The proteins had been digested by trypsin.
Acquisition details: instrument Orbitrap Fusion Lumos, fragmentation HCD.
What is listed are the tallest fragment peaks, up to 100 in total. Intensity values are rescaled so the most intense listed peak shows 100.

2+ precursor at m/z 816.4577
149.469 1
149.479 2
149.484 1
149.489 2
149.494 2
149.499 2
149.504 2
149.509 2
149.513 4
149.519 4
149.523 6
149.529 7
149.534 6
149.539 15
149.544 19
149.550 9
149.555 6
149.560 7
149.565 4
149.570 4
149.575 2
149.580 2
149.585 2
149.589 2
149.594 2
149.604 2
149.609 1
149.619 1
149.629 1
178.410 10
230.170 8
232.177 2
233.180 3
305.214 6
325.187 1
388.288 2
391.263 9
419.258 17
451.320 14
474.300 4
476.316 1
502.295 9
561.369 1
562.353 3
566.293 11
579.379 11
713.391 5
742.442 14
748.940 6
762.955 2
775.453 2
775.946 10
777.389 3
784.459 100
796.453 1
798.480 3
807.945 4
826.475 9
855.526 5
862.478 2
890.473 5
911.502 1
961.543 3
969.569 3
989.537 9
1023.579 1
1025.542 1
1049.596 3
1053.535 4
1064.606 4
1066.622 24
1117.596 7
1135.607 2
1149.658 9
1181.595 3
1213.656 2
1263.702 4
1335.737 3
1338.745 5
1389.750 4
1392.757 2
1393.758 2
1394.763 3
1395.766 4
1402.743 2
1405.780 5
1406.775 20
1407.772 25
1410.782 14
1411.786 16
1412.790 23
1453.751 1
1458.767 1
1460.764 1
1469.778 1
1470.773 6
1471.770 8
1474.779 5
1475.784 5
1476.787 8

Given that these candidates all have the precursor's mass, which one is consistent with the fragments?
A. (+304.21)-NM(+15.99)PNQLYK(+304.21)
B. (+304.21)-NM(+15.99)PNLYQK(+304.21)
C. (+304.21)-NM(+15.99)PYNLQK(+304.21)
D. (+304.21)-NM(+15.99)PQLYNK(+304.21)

B fits best. Totals of matched b and y ions: 9 for A, 13 for B, 9 for C and 7 for D.

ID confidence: 0.99
Annotation: y1 451.320, y2 579.379, y3 742.442, y4 855.526, y5 969.569, y6 1066.622, y7 1213.656, b1 419.258, b2 566.293, b4 777.389, b5 890.473, b6 1053.535, b7 1181.595, y2-H2O 561.369, y2-NH3 562.353, y6-NH3 1049.596, y7-CH4SO 1149.658, b2-CH4SO 502.295, b4-CH4SO 713.391, b5-CH4SO 826.475, b6-CH4SO 989.537, b7-CH4SO 1117.596, a1 391.263, a5 862.478, a6 1025.542, p-CH4SO++ 784.459, p-NH3++ 807.945, int. PNL 325.187, cleaved tag 305.214